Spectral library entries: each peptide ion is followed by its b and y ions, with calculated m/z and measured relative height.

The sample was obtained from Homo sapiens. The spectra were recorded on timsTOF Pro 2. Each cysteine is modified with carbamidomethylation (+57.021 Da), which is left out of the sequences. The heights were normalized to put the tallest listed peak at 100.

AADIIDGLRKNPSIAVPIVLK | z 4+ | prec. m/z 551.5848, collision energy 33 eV
(258.108; 24) b3,
(260.197; 61) y2,
(285.205; 100) y5^2,
(359.265; 49) y3,
(371.193; 22) b4,
(569.402; 68) y5,
(584.328; 40) b11^2,
(668.471; 69) y6,
(676.370; 42) b13^2,
(739.508; 31) y7,
(774.503; 33) y14^2,
(803.014; 37) y15^2,
(852.592; 21) y8,
(860.528; 43) y16^2,
(917.070; 56) y17^2,
(939.624; 21) y9,
(1036.677; 31) y10,
(1053.605; 28) b10,
(1066.644; 16) y20^2

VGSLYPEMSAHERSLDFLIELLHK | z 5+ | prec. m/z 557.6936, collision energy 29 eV
(244.129; 98) b3,
(284.172; 100) y2,
(564.327; 29) y9^2,
(639.382; 59) y5,
(752.466; 58) y6,
(865.551; 41) y7,
(954.521; 64) y16^2,
(1020.041; 71) y17^2,
(1133.089; 43) y19^2

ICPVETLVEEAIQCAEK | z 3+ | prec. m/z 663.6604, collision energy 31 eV
(274.122; 43) b2,
(276.155; 33) y2,
(347.193; 37) y3,
(374.687; 17) y6^2,
(410.205; 26) y7^2,
(470.243; 38) b4,
(507.223; 73) y4,
(539.248; 54) y9^2,
(588.782; 64) y10^2,
(599.286; 19) b5,
(635.282; 89) y5,
(700.333; 57) b6,
(748.366; 42) y6,
(813.417; 100) b7,
(819.403; 53) y7,
(858.430; 36) y15^2,
(912.486; 32) b8,
(948.445; 62) y8,
(1041.529; 4) b9,
(1077.488; 24) y9,
(1170.571; 39) b10,
(1176.557; 36) y10,
(1241.608; 12) b11,
(1354.692; 24) b12,
(1390.688; 3) y12

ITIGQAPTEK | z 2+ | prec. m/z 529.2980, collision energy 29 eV
(377.203; 5) y3,
(385.245; 11) b4,
(474.256; 26) y4,
(513.303; 9) b5,
(545.293; 17) y5,
(584.340; 3) b6,
(673.352; 15) y6,
(730.373; 100) y7,
(843.457; 74) y8,
(911.483; 4) b9,
(944.505; 21) y9